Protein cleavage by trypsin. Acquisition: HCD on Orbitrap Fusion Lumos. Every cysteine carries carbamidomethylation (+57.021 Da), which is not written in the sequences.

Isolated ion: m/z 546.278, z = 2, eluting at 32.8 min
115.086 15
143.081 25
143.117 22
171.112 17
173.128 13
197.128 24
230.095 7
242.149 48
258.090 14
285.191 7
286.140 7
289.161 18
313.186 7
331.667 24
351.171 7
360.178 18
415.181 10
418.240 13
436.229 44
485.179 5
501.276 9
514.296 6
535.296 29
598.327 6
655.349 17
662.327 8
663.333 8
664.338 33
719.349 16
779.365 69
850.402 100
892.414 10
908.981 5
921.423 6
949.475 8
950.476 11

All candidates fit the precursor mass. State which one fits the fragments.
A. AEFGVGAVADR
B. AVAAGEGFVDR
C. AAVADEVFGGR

C. A count of matched b and y ions gives 0 for A, 5 for B and 10 for C.

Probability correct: 99%
Peak assignments: a2 115.09; b2 143.08; internal AV-CO 143.12; internal AV 171.11; b3 242.15; a4 285.19; internal VAD 286.14; y3 289.16; b4 313.19; internal VADE 415.18; y4 436.23; y5 535.30; y6 664.34; y7 779.37; y8 850.40; y9 949.48